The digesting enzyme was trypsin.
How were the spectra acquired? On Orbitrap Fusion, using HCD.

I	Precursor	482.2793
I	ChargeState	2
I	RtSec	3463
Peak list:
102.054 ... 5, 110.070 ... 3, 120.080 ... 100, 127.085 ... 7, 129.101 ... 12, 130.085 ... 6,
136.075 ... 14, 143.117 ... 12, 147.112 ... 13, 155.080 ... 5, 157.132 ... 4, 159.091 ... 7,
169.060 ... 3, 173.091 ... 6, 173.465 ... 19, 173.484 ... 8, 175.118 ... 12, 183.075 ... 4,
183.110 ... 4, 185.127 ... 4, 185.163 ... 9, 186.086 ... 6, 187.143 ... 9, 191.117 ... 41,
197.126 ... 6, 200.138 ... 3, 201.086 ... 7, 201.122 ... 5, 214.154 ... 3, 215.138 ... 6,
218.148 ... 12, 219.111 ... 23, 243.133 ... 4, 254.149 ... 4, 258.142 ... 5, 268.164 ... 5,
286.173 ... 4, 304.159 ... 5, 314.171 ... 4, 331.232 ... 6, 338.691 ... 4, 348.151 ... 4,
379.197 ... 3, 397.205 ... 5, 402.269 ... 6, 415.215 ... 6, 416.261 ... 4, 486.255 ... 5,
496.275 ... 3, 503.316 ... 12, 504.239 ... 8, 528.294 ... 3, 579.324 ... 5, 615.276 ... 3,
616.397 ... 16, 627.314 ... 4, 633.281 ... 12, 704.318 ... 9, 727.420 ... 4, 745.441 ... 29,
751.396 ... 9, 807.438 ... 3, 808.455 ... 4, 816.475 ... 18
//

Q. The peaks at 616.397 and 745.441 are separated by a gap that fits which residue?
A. The spacing comes out at 129.044. That corresponds to glutamate (E), residue mass 129.043.

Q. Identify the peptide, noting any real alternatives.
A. FAELTALAK
Conf.: 0.99

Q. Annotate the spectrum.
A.
102.054 immonium E
120.080 immonium F
129.101 y1-H2O
130.085 y1-NH3
147.112 y1
155.080 int(TA-H2O)
157.132 int(AL-CO)
173.091 int(TA)
183.075 int(AE-H2O)
185.127 int(AL)
187.143 int(LT-CO)
191.117 a2
197.126 int(LT-H2O)
200.138 y2-H2O
201.086 int(AE)
201.122 y2-NH3
215.138 int(LT)
218.148 y2
219.111 b2
243.133 int(EL)
268.164 int(LTA-H2O)
286.173 int(LTA)
314.171 int(AEL)
331.232 y3
348.151 b3
402.269 y4
415.215 int(AELT)
503.316 y5
616.397 y6
745.441 y7
816.475 y8

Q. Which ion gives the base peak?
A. m/z 120.080: immonium F, the immonium ion of phenylalanine.

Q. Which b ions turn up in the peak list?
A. b2 and b3.